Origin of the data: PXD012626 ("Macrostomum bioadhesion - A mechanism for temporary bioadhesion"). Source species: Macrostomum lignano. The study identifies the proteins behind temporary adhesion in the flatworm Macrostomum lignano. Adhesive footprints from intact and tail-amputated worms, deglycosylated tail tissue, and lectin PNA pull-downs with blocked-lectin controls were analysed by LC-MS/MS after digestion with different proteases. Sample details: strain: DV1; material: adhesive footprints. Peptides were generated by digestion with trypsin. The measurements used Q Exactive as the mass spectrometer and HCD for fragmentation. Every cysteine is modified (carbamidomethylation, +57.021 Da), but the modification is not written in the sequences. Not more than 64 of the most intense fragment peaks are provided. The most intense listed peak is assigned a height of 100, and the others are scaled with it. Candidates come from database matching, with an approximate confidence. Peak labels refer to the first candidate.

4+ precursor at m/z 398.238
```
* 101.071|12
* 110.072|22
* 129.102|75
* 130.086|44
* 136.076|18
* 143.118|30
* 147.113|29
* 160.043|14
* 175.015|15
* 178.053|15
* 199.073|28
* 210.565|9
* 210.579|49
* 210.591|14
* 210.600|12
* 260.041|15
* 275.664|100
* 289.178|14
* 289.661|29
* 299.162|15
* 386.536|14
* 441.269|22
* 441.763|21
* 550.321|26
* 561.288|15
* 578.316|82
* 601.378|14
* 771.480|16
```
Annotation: 147.113 [y1], 601.378 [y5], 771.480 [y7], 578.316 [b5], 289.661 [b5^2], 129.102 [y1-H2O], 130.086 [y1-NH3], 441.763 [y8-NH3^2], 561.288 [b5-NH3], 143.118 [a2], 550.321 [a5], 101.071 [immonium Q], 110.072 [immonium H]
Suggested sequence: AVRNHIQGIIRANK (fairly confident)
Mods: none
Elemental formula: C68H120N26O18
Share of listed intensity explained: 54%
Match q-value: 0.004
Measured neutral mass: 1588.923 Da
Residues whose order the peaks leave open: A1-H5, I6-Q7, G8-I9, I10-N13